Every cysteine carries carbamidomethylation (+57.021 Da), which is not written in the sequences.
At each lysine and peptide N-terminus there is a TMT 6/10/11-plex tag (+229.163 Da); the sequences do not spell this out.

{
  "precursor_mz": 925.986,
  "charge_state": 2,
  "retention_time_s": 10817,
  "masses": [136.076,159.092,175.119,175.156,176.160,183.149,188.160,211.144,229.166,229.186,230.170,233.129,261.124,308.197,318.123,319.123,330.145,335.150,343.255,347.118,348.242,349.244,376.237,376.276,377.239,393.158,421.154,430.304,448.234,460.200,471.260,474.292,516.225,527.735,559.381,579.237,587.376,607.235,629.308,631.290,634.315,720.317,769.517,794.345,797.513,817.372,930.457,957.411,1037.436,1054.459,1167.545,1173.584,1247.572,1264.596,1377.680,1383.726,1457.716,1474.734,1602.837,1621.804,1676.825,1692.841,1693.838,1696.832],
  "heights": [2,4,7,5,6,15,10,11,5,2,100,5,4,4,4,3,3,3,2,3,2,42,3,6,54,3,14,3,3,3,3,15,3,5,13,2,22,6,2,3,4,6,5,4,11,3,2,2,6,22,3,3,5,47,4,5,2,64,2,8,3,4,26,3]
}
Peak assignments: 175.119 (y1 +R); 335.150 (y2 +C); 448.234 (y3 +L); 634.315 (y4 +W); 794.345 (y5 +C); 957.411 (y6 +Y); 1054.459 (y7 +P); 527.735 (y7^2); 1167.545 (y8 +L); 1264.596 (y9 +P); 1377.680 (y10 +I); 1474.734 (y11 +P); 377.239 (b1 +F); 474.292 (b2 +P); 587.376 (b3 +I); 797.513 (b5 +PL); 318.123 (y2-17); 1037.436 (y7-17); 1247.572 (y9-17); 1457.716 (y11-17); 349.244 (a1); 559.381 (a3); 769.517 (a5); 183.149 (internal PI-28); 211.144 (internal PI); 233.129 (internal PY-28); 261.124 (internal PY); 308.197 (internal PIP); 319.123 (internal CW-28); 347.118 (internal CW); 421.154 (internal PYC); 460.200 (internal CWL); 471.260 (internal PLPY); 607.235 (internal PYCW); 631.290 (internal PLPYC); 720.317 (internal PYCWL); 817.372 (internal PLPYCW); 136.076 (imm. Y); 159.092 (imm. W); 230.170 (intact tag)
Shortlist:
1. FPIPLPYCWLCR [0.99]
Formula: C86[13C]4H132N19[15N]O18S2 | Calculated mass: 1849.9574 Da | Backbone bonds with an ion: 11 of 11 | From protein: Pulmonary surfactant-associated protein B (SFTPB, P07988) | Residues: 201-212 | Protein's organism: Homo sapiens | Termini: one end was not made by the enzyme | Residues whose order the peaks leave open: none

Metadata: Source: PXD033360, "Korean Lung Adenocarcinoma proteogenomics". The origin of the sample is Homo sapiens. Experimental condition: material: lung tissue; clinical group: never-smoker lung adenocarcinoma without EGFR or ALK alteration; extract: tryptic peptides, high-pH reversed-phase fraction, global proteome; fraction: 12. Digestion of the proteins employed trypsin. Mass spectrometer Q Exactive, fragmentation HCD.